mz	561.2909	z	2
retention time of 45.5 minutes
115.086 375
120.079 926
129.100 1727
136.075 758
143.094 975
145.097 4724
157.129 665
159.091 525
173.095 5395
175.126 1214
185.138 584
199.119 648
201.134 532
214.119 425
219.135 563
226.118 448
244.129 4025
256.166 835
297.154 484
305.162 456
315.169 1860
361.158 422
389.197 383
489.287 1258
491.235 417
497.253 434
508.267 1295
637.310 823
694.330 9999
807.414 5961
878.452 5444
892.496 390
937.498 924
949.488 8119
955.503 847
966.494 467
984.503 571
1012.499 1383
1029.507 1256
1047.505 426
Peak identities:
508.267: y3
637.310: y4
694.330: y5
807.414: y6
878.452: y7
949.488: y8
173.095: b2
244.129: b3
315.169: b4
305.162: y2-NH3
226.118: b3-H2O
297.154: b4-H2O
145.097: a2
214.119: AAA internal
256.166: AAI internal
120.079: Imm-F
159.091: Imm-W
Candidates:
- TAAAIGEWFR (near certain)
Calculated mass: 1120.5665 Da
Precursor error: +0.6 ppm
Backbone bonds with an ion: 6 of 9
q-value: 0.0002
Stretches of unproven order: T1-A2, W8-R10

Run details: The digesting enzyme was trypsin.